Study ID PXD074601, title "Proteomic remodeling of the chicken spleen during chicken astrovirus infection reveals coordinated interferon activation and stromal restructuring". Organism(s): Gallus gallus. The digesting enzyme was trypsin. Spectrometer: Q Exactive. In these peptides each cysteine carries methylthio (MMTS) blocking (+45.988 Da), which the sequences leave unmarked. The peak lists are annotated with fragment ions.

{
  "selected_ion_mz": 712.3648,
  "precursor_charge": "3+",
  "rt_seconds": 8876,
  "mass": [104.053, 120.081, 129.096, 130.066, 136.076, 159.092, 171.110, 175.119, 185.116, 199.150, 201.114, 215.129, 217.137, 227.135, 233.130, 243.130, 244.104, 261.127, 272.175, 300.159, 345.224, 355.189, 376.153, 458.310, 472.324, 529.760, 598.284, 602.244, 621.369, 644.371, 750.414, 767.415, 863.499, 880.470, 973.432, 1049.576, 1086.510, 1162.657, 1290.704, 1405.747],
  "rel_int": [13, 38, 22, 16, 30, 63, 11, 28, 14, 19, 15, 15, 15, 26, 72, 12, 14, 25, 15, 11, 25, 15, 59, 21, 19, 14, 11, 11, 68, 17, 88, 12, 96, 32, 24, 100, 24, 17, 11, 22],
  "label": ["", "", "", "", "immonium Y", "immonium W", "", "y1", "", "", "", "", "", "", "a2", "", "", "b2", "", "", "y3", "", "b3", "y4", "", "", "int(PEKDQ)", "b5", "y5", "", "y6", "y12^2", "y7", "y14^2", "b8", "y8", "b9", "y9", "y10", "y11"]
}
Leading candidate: PYDPEKDQIWLEYLIGR - 99%
Theoretical neutral mass: 2134.0735 Da
Precursor error: -0.4 ppm
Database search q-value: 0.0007
Measured neutral mass: 2134.073 Da
Residues the ladder does not order: P1-Y2, P4-E5, I15-G16